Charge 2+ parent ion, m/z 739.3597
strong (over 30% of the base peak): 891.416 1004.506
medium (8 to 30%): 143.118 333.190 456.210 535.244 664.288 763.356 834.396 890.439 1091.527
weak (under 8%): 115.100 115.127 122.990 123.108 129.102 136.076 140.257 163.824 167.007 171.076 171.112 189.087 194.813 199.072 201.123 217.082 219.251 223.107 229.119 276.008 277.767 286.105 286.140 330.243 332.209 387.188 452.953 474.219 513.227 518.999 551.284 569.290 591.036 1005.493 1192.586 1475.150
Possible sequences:
1. GLDTSLGAVQ(deam)SDTGR (prob. 0.99)
Chemical formula: C59H100N18O26; Calculated monoisotopic mass: 1476.7056 Da; Share of listed intensity explained: 81%; Cleavages seen: 10 of 14; Protein match: Mucosal addressin cell adhesion molecule 1 (MADCAM1, Q13477)
Peak assignments:
  891.42 y9
  1004.51 y10
  834.40 y8
  1091.53 y11
  763.36 y7
  664.29 y6
  333.19 y3
  535.24 y5
  456.21 b5-H2O
  143.12 a2
  217.08 internal-DT
  474.22 b5
  286.14 b3
  569.29 b6-H2O
  1192.59 y12
  387.19 b4
  171.11 b2
  201.12 internal-SL
  171.08 internal-TS-H2O
  229.12 internal-LD
  189.09 internal-TS
  199.07 internal-DT-H2O

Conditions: Biological source: Homo sapiens. Digest: trypsin. Fragmentation was done with HCD.